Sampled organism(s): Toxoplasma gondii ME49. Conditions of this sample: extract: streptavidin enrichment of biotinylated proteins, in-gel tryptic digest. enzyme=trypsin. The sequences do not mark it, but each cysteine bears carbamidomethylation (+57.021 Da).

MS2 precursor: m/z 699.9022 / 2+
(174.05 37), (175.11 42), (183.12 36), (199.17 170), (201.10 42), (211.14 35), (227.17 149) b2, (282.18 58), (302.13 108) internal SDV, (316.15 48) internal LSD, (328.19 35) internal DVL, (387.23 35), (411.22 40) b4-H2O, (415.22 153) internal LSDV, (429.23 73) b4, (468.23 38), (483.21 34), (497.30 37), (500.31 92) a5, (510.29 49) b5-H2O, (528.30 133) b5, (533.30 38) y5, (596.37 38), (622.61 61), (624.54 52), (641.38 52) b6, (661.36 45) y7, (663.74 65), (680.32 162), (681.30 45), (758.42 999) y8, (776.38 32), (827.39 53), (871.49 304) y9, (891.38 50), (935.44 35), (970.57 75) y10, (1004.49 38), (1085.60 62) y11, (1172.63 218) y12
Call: LLSDVLPGATLGSR
Certainty: almost certain, 99%
Chemical formula: C61H107N17O20
Matched intensity: 69%
Cleavages seen: 7 of 13
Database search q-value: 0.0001
From protein: SAG-related sequence SRS44 (SRS44, S8EZL1)
Species: Toxoplasma gondii
Neutral mass: 1397.790 Da
Order taken from the database: G8-A9, T10-R14